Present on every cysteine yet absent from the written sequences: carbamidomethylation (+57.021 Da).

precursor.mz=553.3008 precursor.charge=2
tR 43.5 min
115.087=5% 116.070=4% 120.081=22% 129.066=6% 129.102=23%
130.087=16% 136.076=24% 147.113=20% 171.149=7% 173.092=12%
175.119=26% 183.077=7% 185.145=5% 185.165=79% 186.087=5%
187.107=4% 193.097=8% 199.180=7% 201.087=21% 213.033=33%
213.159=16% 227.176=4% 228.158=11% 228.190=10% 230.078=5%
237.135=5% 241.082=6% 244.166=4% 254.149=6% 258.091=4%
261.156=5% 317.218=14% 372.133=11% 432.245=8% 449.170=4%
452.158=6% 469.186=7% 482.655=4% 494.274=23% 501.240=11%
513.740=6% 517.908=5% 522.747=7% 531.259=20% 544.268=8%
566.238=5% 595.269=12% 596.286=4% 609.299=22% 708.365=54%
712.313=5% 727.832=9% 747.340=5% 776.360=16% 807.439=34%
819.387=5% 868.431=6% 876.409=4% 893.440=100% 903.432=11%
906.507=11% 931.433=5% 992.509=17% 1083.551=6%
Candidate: IVGQLM[Dioxidation]DGLK
Certainty: highly likely, 90%
Error: +1.9 ppm; Explained intensity: 43%; Backbone bonds with an ion: 7 of 9; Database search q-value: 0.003; Protein match: Autotaxin (ENPP2, Q13822); Organism: Homo sapiens; Neutral mass: 1104.587 Da
Peak assignments: 147.113: y1; 317.218: y3; 432.245: y4; 595.269: y5; 708.365: y6; 893.440: y8; 992.509: y9; 213.159: b2; 129.102: y1-H2O; 130.087: y1-NH3; 819.387: y7-NH3; 876.409: y8-NH3; 185.165: a2; 449.170: int(LM[Dioxidation]DG)

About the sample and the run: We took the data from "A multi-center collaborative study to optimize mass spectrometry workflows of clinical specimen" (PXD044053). Species sampled: Homo sapiens. Cleaved with trypsin. Peptide fragmentation: HCD.